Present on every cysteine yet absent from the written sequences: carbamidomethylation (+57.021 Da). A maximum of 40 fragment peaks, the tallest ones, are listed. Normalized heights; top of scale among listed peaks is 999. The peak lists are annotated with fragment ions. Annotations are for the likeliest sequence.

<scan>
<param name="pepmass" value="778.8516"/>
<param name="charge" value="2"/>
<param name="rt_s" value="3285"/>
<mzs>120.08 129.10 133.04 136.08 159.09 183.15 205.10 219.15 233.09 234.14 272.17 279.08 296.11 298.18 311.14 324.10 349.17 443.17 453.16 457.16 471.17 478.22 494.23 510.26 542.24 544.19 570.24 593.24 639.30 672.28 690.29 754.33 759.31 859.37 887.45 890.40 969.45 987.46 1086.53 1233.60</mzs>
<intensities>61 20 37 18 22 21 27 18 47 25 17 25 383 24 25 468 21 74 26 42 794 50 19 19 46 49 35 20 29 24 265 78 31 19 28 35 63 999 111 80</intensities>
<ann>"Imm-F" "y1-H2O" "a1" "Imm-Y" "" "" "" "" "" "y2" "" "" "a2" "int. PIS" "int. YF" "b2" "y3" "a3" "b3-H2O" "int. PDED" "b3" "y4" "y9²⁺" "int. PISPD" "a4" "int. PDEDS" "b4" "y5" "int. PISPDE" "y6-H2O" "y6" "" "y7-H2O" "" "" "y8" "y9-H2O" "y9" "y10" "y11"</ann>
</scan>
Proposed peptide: CYFVPISPDEDSK [high, 99%]
PTMs: only the fixed ones
Calculated mass: 1555.6865 Da
Precursor mass error: +1.4 ppm
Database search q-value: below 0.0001
Protein: Glycogen debranching enzyme (SMACR_01428, A0A8S8ZXT7)
Protein positions: 1351-1363
Residues the ladder does not order: C1-Y2, I6-S7, S12-K13

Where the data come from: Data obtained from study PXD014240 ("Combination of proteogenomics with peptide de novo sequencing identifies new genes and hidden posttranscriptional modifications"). Taxonomy: Sordaria macrospora. Experimental condition: strain: R19027 (wild type); genotype: wild type; genome: PRJNA391581; material: mycelium; time: 7 days; medium: BMM liquid medium; method: trypsin digestion, pH 8. Digestion was done with trypsin.